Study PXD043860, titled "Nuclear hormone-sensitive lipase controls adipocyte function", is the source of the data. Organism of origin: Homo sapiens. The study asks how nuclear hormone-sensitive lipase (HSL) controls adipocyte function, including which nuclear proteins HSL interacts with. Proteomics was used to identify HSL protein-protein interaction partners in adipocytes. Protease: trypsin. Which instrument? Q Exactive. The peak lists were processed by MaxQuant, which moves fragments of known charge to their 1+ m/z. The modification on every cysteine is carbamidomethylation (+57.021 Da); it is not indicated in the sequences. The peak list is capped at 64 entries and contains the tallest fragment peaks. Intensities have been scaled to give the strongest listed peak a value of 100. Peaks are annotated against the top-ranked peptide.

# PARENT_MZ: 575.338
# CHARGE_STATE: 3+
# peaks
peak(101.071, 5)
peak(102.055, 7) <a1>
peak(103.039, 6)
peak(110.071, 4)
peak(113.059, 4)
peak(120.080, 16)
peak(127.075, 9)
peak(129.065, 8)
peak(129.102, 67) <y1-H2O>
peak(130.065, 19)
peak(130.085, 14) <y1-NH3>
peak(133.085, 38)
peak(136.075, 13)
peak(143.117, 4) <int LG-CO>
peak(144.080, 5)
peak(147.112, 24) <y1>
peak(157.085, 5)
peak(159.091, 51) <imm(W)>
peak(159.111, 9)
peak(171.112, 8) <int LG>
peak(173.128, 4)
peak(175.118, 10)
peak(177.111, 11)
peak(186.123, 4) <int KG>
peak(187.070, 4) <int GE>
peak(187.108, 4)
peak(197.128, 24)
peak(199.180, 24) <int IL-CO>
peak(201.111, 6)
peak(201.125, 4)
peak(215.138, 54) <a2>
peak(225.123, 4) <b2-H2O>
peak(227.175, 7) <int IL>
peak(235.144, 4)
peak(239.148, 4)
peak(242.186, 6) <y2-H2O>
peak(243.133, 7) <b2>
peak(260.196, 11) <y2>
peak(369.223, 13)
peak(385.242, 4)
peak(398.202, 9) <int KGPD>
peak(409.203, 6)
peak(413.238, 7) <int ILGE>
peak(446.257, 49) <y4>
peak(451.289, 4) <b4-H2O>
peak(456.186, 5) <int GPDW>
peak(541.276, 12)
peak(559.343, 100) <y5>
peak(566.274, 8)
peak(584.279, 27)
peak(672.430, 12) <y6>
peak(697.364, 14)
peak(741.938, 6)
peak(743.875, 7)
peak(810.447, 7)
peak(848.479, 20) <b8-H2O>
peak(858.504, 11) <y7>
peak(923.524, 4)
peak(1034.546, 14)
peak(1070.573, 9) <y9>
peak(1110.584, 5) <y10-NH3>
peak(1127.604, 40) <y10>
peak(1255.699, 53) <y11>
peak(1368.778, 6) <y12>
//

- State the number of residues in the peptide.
  Residues: 15.

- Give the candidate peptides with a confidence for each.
  EILLKGPDWILGEIK
Estimated confidence: 99%
Alternative assignments: none found

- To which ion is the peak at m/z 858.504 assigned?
  The signal at m/z 858.504 is annotated y7: the last 7 residues (WILGEIK), charge 1+.